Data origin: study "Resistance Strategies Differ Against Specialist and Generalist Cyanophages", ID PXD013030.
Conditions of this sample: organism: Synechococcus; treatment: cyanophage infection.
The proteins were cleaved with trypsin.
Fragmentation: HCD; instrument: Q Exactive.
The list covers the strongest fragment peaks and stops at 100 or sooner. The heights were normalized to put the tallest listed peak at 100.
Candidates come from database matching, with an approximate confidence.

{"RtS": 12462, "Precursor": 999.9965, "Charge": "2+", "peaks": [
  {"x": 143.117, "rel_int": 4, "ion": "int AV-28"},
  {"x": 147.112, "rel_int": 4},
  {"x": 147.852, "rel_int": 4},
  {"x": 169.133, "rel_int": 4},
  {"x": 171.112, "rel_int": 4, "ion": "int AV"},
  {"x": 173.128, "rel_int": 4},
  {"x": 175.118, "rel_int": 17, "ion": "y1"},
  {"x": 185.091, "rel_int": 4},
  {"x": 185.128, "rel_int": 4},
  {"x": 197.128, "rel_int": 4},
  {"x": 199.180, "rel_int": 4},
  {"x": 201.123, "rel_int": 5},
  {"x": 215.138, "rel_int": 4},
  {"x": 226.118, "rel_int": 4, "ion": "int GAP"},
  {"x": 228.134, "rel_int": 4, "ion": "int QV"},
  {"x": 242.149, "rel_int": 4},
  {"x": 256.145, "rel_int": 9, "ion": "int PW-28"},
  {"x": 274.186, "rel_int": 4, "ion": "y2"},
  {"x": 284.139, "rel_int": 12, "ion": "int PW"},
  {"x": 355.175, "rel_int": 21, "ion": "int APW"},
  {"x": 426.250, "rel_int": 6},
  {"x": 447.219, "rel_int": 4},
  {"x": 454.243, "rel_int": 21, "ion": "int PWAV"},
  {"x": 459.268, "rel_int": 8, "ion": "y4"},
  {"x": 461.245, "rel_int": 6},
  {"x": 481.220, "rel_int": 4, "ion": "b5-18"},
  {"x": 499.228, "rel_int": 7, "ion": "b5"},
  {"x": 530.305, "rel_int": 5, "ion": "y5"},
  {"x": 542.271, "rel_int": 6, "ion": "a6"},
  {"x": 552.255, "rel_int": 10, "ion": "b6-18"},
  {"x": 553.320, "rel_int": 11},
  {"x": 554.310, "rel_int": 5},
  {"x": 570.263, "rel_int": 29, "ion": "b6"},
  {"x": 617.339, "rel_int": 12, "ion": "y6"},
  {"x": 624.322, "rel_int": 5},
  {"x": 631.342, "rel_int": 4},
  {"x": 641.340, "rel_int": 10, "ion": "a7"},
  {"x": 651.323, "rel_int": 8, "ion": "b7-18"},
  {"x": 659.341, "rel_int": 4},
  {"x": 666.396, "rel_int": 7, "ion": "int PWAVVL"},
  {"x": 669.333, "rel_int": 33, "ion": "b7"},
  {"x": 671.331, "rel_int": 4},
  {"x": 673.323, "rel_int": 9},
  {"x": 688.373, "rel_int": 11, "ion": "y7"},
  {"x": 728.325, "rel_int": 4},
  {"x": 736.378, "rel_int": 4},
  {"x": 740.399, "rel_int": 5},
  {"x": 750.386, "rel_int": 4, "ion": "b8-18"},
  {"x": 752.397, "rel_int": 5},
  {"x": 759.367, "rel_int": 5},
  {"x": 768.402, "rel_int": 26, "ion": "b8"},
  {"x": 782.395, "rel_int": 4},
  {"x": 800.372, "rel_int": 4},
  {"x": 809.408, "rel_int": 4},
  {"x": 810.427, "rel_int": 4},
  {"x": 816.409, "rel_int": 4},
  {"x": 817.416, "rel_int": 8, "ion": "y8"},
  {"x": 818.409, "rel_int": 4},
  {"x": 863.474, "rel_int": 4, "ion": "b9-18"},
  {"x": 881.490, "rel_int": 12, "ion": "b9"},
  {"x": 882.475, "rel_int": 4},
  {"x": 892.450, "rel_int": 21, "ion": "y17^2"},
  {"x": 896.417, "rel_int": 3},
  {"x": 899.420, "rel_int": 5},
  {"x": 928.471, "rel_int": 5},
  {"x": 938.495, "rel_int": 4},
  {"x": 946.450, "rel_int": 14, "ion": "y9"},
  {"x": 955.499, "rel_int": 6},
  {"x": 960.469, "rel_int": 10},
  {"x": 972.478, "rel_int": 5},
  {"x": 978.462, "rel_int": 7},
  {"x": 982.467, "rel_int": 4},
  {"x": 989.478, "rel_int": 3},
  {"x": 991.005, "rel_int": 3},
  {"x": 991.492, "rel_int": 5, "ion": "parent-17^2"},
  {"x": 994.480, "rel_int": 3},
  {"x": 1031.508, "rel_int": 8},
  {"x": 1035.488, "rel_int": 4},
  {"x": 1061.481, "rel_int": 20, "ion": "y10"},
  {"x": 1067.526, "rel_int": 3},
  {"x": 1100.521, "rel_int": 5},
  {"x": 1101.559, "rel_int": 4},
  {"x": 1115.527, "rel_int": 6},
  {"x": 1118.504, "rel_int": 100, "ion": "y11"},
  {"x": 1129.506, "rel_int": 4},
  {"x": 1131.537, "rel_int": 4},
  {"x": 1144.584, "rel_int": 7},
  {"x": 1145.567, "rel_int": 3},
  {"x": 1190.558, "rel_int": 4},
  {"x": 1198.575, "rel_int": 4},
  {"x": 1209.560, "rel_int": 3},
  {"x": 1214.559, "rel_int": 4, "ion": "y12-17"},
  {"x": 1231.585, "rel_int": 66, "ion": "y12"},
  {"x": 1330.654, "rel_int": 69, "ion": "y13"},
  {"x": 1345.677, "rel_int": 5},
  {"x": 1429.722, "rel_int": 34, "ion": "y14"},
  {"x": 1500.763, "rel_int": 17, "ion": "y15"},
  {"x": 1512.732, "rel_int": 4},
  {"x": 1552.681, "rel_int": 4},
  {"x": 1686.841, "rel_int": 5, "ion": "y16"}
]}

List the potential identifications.
SGAPWAVVLGDEEASAGQVR
Match confidence: 99%

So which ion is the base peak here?
m/z 1118.504 = y11; the last 11 residues (GDEEASAGQVR), charge 1+.